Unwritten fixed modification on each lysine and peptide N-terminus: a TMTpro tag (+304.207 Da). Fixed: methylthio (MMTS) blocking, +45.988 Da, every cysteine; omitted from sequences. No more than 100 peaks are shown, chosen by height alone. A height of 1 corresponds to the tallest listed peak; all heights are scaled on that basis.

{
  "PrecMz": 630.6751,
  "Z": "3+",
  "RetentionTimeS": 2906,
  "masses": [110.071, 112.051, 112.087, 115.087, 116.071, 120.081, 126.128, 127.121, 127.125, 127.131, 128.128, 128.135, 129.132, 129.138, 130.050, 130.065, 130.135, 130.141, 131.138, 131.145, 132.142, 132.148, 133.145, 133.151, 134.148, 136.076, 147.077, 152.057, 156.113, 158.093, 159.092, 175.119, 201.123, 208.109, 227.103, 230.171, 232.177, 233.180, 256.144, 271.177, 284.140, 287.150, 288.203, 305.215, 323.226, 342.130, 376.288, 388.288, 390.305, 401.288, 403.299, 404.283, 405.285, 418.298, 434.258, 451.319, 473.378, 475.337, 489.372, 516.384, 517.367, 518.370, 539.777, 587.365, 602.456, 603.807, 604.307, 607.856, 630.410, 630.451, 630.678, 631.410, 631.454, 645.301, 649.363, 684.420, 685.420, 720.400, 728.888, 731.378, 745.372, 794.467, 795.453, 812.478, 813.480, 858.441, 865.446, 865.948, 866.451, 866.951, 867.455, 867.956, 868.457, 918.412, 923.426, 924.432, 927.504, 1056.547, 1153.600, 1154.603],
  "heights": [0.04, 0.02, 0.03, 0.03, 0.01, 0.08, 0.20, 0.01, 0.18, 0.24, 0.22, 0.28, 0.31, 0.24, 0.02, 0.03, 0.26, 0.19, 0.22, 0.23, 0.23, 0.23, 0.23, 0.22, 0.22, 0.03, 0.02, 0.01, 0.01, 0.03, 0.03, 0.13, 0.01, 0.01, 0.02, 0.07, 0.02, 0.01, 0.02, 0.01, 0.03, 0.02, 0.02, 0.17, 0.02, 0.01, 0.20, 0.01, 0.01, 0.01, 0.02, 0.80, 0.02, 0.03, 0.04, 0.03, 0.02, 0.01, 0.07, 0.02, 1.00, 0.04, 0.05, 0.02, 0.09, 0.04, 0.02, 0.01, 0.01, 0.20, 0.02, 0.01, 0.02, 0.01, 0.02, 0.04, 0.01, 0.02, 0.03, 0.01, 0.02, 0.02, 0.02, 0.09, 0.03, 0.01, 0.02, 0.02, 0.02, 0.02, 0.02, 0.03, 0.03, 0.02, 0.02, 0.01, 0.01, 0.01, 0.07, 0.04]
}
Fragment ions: y1 +R = 175.119 | y2 +L = 288.203 | y3 +L = 401.288 | y4 +W = 587.365 | y5 +P = 684.420 | y6 +Q = 812.478 | y7 +D = 927.504 | y8 +E = 1056.547 | y9 +P = 1153.600 | y11^2+ +FR = 728.888 | b1 +E = 434.258 | b6^2+ = 539.777 | b7^2+ +Q = 603.807 | b9^2+ +PW = 745.372 | y1-NH3 = 158.093 | y2-NH3 = 271.177 | y6-NH3 = 795.453 | b3-NH3 = 720.400 | p^3+ = 630.678 | internal PED = 342.130 | imm. R-NH3 = 112.087 | imm. F = 120.081 | imm. W = 159.092 | whole tag = 305.215 | reporter = 126.128 | reporter = 127.121 | reporter = 127.125 | reporter = 127.131 | reporter = 128.128 | reporter = 128.135 | reporter = 129.132 | reporter = 129.138 | reporter = 130.135 | reporter = 130.141 | reporter = 131.138 | reporter = 131.145 | reporter = 132.142 | reporter = 132.148 | reporter = 133.145 | reporter = 133.151 | reporter = 134.148 | b7^2+ iso1 = 604.307 | y5 iso1 = 685.420 | y6 iso1 = 813.480 | y9 iso1 = 1154.603
Sequence: EFRPEDQPWLLR
Conf.: 99%
Modifications: only the fixed ones; Molecular formula: C81[13C]7H133N21[15N]2O23; Mass error: -4.5 ppm; Bond coverage: 10 of 11; Source protein: General transcription factor IIF subunit 1 (GTF2F1, P35269); Protein's organism: Homo sapiens; Order taken from the database: F2-R3

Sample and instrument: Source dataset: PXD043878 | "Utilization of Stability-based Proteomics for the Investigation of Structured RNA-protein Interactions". The sample under study is from Homo sapiens. Recorded for this sample: strain: LNCaP; material: nuclear lysate. Enzymatic digestion was performed using trypsin. Acquisition details: instrument Orbitrap Exploris 480, fragmentation HCD.